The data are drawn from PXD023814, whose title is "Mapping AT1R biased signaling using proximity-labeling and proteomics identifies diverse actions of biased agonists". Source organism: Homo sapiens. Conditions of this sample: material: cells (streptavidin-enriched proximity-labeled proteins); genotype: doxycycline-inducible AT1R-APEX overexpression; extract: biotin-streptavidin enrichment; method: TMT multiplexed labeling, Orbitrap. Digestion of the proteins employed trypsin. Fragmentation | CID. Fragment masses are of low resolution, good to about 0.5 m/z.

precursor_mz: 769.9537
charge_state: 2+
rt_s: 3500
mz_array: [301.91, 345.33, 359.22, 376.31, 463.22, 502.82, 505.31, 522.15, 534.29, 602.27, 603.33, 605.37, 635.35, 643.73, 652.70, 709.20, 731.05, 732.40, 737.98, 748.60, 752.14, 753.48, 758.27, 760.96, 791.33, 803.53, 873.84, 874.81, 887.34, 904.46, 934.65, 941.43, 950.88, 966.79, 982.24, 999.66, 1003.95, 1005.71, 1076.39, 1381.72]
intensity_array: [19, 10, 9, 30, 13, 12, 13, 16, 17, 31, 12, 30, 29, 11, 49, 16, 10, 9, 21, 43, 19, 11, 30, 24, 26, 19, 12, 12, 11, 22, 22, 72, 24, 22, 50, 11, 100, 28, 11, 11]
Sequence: [TMT6plex]-EYILWAASK[TMT6plex]
Estimated confidence: 0.99
Chemical formula: C68[13C]8H117N13[15N]2O18
Precursor error: +1.2 ppm
Share of listed intensity explained: 35%
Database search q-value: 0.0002
Taxon: Homo sapiens
Measured neutral mass: 1537.893 Da
Annotation:
| m/z | ion |
|---|---|
| 359.22 | b1 |
| 376.31 | y1 |
| 463.22 | y2 |
| 522.15 | b2 |
| 534.29 | y3 |
| 605.37 | y4 |
| 635.35 | b3 |
| 748.60 | b4 |
| 760.96 | prec-18^2+ |
| 791.33 | y5 |
| 904.46 | y6 |
| 934.65 | b5 |
| 999.66 | y7-18 |
| 1005.71 | b6 |
| 1076.39 | b7 |